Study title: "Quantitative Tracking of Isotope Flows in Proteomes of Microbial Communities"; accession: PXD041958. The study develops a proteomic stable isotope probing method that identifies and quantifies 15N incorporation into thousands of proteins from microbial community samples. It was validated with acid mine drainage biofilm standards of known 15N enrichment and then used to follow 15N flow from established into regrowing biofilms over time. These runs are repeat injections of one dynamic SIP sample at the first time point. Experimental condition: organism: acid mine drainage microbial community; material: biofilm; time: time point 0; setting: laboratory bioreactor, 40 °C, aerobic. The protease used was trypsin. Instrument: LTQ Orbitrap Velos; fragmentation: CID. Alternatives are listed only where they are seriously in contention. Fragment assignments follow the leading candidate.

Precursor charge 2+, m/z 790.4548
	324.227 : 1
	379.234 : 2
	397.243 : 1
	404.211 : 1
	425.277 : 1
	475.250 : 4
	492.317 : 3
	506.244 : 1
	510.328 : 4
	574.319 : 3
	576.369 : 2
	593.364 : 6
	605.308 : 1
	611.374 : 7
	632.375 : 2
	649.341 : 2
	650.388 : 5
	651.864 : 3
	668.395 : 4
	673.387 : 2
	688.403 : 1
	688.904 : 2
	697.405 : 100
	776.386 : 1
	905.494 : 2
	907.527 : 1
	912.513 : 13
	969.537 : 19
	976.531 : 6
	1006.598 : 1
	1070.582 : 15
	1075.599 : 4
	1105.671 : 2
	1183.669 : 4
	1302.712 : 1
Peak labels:
697.405  y14²⁺
969.537  y10
1070.582  y11
912.513  y9
611.374  b6
593.364  b6-H2O
650.388  b7-H2O
1183.669  y12
510.328  b5
668.395  b7
475.250  y4
492.317  b5-H2O
574.319  y5
379.234  b4-H2O
673.387  y6
688.904  y14-H2O²⁺+i
324.227  internal-PII
688.403  y14-H2O²⁺
397.243  b4
907.527  b10
425.277  internal-PIIT
404.211  y3
1006.598  b11
Sequence: SVPIITGPAAVVAEQK
Probability correct: 99%
Molecular formula: C71H122N18O22
Theoretical neutral mass: 1578.8981 Da
Mass error: -1.9 ppm
Share of listed intensity explained: 88%
Cleavages seen: 9 of 15
Measured neutral mass: 1578.895 Da
Order not shown by the fragments: S1-V2, P3-I4, P8-A10, E14-K16